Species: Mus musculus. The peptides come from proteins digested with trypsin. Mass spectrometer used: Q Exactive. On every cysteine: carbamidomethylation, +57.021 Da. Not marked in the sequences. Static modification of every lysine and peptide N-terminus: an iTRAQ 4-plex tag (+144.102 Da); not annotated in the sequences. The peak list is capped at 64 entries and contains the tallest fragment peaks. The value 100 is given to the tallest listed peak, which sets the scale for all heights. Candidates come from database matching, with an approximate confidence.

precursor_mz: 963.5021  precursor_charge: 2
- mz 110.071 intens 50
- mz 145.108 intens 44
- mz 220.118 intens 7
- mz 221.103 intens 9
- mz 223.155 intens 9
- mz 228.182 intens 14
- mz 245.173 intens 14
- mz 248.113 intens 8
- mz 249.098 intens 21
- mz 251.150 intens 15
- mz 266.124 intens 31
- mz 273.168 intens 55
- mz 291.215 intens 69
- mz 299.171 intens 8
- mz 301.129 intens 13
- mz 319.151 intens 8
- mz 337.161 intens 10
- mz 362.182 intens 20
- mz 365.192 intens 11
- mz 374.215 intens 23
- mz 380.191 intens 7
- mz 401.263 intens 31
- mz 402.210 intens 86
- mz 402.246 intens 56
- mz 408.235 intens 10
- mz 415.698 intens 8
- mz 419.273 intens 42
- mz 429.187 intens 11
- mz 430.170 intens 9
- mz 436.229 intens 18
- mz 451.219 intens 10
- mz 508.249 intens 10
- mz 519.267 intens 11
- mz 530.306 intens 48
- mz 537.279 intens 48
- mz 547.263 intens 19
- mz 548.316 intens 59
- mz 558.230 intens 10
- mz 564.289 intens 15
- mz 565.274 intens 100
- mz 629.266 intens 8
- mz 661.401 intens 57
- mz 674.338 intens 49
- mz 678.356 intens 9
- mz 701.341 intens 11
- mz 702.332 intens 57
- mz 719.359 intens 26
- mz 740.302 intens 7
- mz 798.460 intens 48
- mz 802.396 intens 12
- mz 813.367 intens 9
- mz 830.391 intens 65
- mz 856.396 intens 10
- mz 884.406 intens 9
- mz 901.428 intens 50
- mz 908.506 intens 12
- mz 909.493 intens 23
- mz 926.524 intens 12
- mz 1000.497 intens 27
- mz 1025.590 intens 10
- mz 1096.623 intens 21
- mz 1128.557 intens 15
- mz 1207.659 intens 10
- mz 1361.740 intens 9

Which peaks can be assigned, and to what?
y1 +K (291.215), y2 +Q (419.273), y3 +E (548.316), y4 +L (661.401), y5 +H (798.460), y6 +Q (926.524), y7 +V (1025.590), y8 +A (1096.623), y10 +HQ (1361.740), b1 +Q (273.168), b2 +E (402.210), b3 +Y (565.274), b4 +H (702.332), b5 +Q (830.391), b6 +A (901.428), b6(2+) (451.219), b7 +V (1000.497), b8 +Q (1128.557), y2-H2O (401.263), y2-NH3 (402.246), y3-H2O (530.306), y6-H2O (908.506), y6-NH3 (909.493), y9-NH3 (1207.659), b3-H2O (547.263), b5-NH3 (813.367), b6-NH3 (884.406), a1 (245.173), a2 (374.215), a3 (537.279), a4 (674.338), a5 (802.396), int(HL-CO) (223.155), int(HL) (251.150), int(HQ) (266.124), int(QAV) (299.171), int(YH) (301.129), int(HQA) (337.161), int(HLE-H2O) (362.182), int(VQH) (365.192), int(HLE) (380.191), int(YHQ) (429.187), int(EYH) (430.170), int(HQAV) (436.229), int(QHLE) (508.249), int(EYHQ) (558.230), immonium H (110.071), intact tag (145.108)

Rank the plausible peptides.
1. QEYHQAVQHLEQK (prob. 99%)

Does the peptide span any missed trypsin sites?
No site was missed.

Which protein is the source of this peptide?
Nucleobindin-2 (Nucb2, P81117), residues 387 to 399.

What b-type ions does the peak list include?
b1, b2, b3, b4, b5, b6, b7 and b8.